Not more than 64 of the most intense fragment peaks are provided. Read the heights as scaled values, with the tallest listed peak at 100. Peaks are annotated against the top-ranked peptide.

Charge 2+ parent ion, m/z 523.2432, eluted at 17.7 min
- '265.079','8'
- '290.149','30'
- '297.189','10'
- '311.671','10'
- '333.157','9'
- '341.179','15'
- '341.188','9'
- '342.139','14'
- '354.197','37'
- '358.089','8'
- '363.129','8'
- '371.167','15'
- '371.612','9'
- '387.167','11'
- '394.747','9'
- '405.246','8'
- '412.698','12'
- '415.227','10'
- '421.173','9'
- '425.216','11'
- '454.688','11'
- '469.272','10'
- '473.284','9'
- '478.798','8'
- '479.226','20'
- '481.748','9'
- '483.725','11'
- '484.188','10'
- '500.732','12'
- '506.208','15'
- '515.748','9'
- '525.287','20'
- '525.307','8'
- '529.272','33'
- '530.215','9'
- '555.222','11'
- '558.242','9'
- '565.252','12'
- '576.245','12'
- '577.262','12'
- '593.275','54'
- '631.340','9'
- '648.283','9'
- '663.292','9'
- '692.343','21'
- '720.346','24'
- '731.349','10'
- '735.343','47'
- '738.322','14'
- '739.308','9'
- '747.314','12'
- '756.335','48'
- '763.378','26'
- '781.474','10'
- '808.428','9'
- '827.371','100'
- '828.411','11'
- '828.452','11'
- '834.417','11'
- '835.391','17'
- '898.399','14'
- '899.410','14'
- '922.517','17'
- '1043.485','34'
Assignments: 479.226 -> y4; 593.275 -> y5; 756.335 -> y6; 827.371 -> y7; 898.399 -> y8; 290.149 -> b3; 415.227 -> y4-64; 529.272 -> y5-64; 576.245 -> y5-17; 739.308 -> y6-17; 899.410 -> y8 isotope
Interpretation: FAAYNGQM[Oxidation]K
Estimated probability: 0.99
Alternative assignments: -
Monoisotopic mass: 1044.4699 Da; Matched intensity: 33%; Bonds covered: 5 of 8; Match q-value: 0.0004; Source protein: Methionine synthase (CCNA_02222, A0A0H3CBH9); Organism: Caulobacter vibrioides; Neutral mass: 1044.472 Da

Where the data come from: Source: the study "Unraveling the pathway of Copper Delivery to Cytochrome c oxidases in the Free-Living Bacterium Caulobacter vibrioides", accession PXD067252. The material is from Caulobacter vibrioides NA1000. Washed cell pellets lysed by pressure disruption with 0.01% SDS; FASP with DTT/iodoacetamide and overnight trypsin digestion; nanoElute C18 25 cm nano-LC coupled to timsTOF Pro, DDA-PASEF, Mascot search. Sample conditions: strain: NA1000; material: whole cells. Protein cleavage by trypsin. Instrument for these spectra: timsTOF Pro.